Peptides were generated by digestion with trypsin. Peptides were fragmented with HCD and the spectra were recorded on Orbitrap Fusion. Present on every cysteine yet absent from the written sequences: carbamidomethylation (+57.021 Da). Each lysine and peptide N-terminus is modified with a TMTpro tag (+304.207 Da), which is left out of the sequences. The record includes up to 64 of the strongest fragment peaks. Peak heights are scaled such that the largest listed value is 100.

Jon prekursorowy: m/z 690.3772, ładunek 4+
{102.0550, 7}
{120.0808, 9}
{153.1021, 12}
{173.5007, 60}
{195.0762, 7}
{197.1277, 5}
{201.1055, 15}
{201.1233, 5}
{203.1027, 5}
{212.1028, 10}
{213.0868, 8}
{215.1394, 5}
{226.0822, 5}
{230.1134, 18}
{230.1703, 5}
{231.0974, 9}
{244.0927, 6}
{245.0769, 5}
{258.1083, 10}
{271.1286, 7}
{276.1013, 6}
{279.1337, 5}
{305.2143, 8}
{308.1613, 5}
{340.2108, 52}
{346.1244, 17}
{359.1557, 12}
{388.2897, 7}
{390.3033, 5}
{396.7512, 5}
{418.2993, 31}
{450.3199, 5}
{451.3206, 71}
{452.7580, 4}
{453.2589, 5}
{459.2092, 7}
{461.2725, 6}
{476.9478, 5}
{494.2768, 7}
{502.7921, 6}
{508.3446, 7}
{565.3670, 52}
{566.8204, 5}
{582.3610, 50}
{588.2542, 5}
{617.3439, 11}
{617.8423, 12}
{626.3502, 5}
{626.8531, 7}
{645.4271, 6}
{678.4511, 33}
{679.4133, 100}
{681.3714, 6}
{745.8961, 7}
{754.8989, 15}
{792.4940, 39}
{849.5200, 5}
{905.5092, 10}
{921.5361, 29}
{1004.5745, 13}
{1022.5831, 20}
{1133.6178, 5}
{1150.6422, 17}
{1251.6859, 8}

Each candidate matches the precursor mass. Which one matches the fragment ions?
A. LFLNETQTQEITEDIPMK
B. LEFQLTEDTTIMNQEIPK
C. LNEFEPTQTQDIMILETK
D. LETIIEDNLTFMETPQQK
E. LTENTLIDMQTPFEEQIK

A
A count of matched b and y ions gives 13 for A, 2 for B, 2 for C, 2 for D and 2 for E.

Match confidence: near certain
Annotation: y1 at 451.3206, y2 at 582.3610, y3 at 679.4133, y3^2 at 340.2108, y4^2 at 396.7512, b1 at 418.2993, b2 at 565.3670, b3 at 678.4511, b4 at 792.4940, b5 at 921.5361, b6 at 1022.5831, b7 at 1150.6422, b8 at 1251.6859, y8-NH3^2 at 617.3439, y9-H2O^2 at 681.3714, y10-NH3^2 at 745.8961, b6-H2O at 1004.5745, b7-NH3 at 1133.6178, a1 at 390.3033, int. IT-H2O at 197.1277, int. ET-CO at 203.1027, int. TQ-H2O at 212.1028, int. ET-H2O at 213.0868, int. IT at 215.1394, int. NE-H2O at 226.0822, int. TQ at 230.1134, int. ET at 231.0974, int. NE at 244.0927, int. ED at 245.0769, int. QE at 258.1083, int. TED at 346.1244, int. ETQ at 359.1557, int. ITED at 459.2092, immonium E at 102.0550, immonium F at 120.0808, tag ion at 305.2143, y8-NH3^2+i at 617.8423